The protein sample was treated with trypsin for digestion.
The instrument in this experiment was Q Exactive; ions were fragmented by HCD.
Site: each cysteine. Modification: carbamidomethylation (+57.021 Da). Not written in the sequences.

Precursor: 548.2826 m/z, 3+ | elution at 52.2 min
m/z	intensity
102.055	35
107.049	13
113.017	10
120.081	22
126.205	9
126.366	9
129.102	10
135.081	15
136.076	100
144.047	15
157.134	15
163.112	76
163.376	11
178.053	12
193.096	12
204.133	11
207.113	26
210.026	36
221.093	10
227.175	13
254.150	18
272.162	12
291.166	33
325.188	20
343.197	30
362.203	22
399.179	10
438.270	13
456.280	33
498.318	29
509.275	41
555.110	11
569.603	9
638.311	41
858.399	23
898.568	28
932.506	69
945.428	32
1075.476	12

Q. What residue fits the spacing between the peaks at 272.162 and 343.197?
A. They sit 71.035 apart, and that matches alanine (A) (residue mass 71.037).

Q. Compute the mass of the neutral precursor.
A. The value is 1641.826 Da, the product of (m/z − 1.00728) and 3.

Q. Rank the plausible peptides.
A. {"IASAILESGYEFASGK": "99%"}

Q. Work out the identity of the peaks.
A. 102.055 is immonium E, 120.081 is immonium F, 129.102 is y1-18, 136.076 is immonium Y, 157.134 is a2, 193.096 is internal GY-28, 204.133 is y2, 221.093 is internal GY, 227.175 is internal IL, 254.150 is b3-18, 272.162 is b3, 291.166 is y3, 325.188 is b4-18, 343.197 is b4, 362.203 is y4, 438.270 is b5-18, 456.280 is b5, 509.275 is y5, 638.311 is y6, 858.399 is y8, 945.428 is y9

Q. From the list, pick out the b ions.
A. b3, b4 and b5.